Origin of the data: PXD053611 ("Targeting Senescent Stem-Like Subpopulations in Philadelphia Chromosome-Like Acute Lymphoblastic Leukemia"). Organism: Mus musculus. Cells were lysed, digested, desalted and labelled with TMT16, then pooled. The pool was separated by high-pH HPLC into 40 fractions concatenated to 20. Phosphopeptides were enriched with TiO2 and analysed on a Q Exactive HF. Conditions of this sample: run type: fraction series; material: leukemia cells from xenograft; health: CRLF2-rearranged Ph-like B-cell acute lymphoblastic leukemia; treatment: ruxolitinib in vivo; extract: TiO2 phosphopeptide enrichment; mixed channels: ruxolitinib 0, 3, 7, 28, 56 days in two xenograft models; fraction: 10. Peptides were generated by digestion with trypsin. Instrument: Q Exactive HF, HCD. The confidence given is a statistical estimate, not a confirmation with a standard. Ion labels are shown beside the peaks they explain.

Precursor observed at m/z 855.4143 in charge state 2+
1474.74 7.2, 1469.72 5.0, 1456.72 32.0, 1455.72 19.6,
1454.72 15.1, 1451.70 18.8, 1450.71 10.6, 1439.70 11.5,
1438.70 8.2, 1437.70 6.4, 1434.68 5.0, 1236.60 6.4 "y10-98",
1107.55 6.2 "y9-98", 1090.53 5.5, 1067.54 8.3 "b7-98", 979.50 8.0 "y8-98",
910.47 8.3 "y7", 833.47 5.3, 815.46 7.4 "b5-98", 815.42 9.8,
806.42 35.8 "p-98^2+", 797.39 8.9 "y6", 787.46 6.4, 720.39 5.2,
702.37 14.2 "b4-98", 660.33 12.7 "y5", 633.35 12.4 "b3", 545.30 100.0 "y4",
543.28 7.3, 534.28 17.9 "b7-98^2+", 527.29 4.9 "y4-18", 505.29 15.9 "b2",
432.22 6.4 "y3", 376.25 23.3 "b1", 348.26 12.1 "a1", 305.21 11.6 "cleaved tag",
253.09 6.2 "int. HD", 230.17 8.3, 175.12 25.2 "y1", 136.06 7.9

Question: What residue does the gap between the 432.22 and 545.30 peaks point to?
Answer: The step is 113.08; leucine or isoleucine (L/I) has residue mass 113.08 and matches it.

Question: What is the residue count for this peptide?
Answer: Residues: 11.

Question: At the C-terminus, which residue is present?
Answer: Arginine, written R.

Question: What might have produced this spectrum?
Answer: (tmtpro)-AEQS(ph)LHDLQER
Estimated confidence: 0.99